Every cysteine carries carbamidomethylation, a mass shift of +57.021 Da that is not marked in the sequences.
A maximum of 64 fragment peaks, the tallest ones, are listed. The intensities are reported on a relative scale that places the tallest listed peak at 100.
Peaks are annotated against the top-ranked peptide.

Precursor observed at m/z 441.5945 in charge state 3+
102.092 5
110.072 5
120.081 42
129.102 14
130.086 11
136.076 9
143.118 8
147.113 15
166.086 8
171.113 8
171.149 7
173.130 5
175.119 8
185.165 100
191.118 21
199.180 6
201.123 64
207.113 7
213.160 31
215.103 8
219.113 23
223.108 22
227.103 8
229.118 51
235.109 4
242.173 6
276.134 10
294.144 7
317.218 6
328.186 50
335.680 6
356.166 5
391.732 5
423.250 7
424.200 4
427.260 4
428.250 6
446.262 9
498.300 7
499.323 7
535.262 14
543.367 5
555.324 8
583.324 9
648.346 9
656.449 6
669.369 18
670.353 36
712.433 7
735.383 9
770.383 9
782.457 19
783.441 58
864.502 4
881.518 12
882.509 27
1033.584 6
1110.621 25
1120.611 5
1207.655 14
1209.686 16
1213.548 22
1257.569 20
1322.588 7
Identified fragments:
m/z 147.11: y1
m/z 317.22: y3
m/z 446.26: y4
m/z 583.32: y5
m/z 670.35: y6
m/z 335.68: y6^2
m/z 783.44: y7
m/z 882.51: y8
m/z 498.30: y9^2
m/z 1110.62: y10
m/z 1209.69: y11
m/z 213.16: b2
m/z 328.19: b3
m/z 129.10: y1-H2O
m/z 130.09: y1-NH3
m/z 428.25: y4-H2O
m/z 864.50: y8-H2O
m/z 185.17: a2
m/z 143.12: int. GI-CO
m/z 171.11: int. GI
m/z 173.13: int. LS-CO
m/z 201.12: int. LS
m/z 215.10: int. VD
m/z 229.12: int. DI
m/z 110.07: Imm-H
Suggested sequence: IVDIVLSHQ[Deamidated]GIK
Confidence: 99%
Next best: n/a
Mods: deamidation on Q9; Share of listed intensity explained: 58%; Neutral mass: 1321.762 Da

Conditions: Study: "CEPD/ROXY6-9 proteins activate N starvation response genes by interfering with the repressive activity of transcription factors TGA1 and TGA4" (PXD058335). Derived from Arabidopsis thaliana. Sample conditions: strain: Col-0; material: root; treatment: biotin 150 µM, 1 h; extract: streptavidin pull-down of biotinylated proteins. The protein sample was treated with trypsin for digestion. Instrument: Q Exactive HF. Note that fragments of known charge are reported as if singly charged.